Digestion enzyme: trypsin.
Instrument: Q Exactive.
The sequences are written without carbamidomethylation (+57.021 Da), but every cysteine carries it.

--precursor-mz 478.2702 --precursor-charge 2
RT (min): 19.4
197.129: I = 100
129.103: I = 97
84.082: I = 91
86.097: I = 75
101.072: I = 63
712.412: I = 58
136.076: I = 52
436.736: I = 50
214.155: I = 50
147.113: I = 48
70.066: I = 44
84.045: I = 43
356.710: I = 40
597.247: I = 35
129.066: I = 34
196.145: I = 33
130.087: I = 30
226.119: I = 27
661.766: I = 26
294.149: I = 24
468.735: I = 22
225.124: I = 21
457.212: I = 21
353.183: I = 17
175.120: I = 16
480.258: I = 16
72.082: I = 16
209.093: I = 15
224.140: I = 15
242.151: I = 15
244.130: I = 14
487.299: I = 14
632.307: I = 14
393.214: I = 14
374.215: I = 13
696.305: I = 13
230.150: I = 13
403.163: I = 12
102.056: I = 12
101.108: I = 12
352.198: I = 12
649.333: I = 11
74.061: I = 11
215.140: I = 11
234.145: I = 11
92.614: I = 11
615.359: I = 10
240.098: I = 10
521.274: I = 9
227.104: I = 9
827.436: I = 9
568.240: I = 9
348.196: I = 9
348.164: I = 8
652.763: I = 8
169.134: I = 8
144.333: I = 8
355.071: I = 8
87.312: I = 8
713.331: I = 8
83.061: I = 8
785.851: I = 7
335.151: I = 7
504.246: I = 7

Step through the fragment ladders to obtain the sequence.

The precursor, m/z 478.2702 with charge state 2+, has neutral mass 954.526 Da.

From the C-terminus, the y series, with water plus one proton (19.018) as its origin:
y1 175.120: +156.102 = R
y3 374.215: +199.095 = a mass that would fit A + Q
y4 487.299: +113.084 = L/I
y5 615.359: +128.060 = Q
y6 712.412: +97.053 = P
y7 827.436: +115.024 = D
Subtract the last y ion from the whole peptide (MH+): 128.10 = K

The steps fix KDPQL(199.095 Da)R, where a mass stands for residues that they leave open. Mass does not tell L from I, so L stands for either.

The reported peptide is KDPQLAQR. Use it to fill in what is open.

199.095 Da is AQ, whose residues add up to 199.096.
Whole peptide: calculated 954.525 Da, measured 954.526.

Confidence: very high, 99%
Annotation: 70.066 (immonium P) | 84.045 (immonium Q-NH3) | 84.082 (immonium K-NH3) | 86.097 (immonium L/I) | 101.072 (immonium Q) | 101.108 (a1) | 175.120 (y1) | 226.119 (b2-H2O) | 227.104 (b2-NH3) | 244.130 (b2) | 348.196 (y6-NH3^2+) | 356.710 (y6^2+) | 374.215 (y3) | 487.299 (y4) | 615.359 (y5) | 712.412 (y6) | 827.436 (y7)